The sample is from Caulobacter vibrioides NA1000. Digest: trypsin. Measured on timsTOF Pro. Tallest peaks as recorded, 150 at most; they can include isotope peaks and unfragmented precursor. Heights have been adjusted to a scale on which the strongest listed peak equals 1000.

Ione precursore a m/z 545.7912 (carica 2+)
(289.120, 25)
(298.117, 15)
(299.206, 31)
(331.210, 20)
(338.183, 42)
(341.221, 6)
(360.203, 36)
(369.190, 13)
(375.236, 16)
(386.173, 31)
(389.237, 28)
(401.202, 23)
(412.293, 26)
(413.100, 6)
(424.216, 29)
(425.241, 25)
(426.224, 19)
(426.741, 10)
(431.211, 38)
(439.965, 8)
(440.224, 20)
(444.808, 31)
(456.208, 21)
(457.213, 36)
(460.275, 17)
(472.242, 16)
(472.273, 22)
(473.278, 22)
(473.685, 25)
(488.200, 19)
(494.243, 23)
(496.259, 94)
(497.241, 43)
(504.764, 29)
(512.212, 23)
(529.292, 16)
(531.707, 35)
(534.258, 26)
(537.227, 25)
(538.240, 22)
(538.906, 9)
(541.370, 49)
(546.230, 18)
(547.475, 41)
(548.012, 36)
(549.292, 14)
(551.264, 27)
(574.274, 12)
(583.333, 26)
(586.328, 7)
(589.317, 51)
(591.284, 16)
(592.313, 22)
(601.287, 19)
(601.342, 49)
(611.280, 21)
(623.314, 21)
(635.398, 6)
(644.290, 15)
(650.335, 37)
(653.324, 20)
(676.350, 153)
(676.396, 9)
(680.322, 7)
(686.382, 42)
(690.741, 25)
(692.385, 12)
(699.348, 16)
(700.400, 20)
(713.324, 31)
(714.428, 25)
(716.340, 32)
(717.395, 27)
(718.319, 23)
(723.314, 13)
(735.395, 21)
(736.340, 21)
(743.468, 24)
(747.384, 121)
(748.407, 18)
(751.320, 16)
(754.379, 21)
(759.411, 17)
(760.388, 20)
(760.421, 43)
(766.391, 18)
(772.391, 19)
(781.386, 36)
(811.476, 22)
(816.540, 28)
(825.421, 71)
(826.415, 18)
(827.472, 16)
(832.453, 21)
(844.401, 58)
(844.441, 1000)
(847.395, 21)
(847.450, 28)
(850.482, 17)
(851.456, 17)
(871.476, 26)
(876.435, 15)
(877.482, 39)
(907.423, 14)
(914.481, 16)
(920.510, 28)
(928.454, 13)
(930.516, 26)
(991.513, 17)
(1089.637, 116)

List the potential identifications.
VFPASEALEK
Confidence: 99%

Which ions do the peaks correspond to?
y3	389.237
internal SEAL	401.202
internal PASEA	456.208
y4	460.275
y9²⁺	496.259
y5	589.317
y6	676.350
y7	747.384
y8	844.441
y9	991.513